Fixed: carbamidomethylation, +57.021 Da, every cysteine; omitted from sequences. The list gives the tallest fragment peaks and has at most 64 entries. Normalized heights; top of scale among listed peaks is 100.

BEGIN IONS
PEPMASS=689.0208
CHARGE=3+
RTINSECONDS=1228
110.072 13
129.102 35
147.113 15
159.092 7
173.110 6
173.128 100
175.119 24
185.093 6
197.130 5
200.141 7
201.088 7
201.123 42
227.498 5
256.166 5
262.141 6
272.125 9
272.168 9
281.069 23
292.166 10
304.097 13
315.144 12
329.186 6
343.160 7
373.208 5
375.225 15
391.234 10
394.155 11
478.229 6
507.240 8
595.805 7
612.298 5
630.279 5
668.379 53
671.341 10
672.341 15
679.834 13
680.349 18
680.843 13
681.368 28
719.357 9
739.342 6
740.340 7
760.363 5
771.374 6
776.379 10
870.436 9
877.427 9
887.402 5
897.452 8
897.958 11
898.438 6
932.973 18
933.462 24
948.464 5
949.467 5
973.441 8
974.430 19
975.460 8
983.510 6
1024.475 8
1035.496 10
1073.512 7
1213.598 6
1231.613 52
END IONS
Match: SLAGVDYKPVSATGAEEKDK
Est. probability: 0.99
Modifications: none
Chemical formula: C89H145N23O33
Monoisotopic mass: 2064.0375 Da
Intensity explained: 43%
Backbone bonds with an ion: 11 of 19
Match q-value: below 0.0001
Protein match: Bifunctional glutamate/proline--tRNA ligase (EPRS1, A0AAA9TMZ2)
Location: 950-969
Taxon: Bos taurus
Measured neutral mass: 2064.041 Da
Order taken from the database: S1-L2, V5-K8, P9-V10, A15-K18
Assigned peaks: y1-H2O = 129.102; y1 = 147.113; a2 = 173.128; b2 = 201.123; y2 = 262.141; int. GVD = 272.125; b4 = 329.186; int. AGVD = 343.160; y3-NH3 = 373.208; y6 = 719.357; y7 = 776.379; y8 = 877.427; y17++ = 897.452; y17++ M+1 = 897.958; y18++ = 932.973; y9 = 948.464; y9 M+1 = 949.467; y10 = 1035.496; y12-H2O = 1213.598; y12 = 1231.613

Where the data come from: The sample was obtained from Bos taurus. Sample conditions: strain: Holstein; material: rumen epithelium. Proteolysis was carried out with trypsin. Data were collected with HCD fragmentation on Q Exactive HF.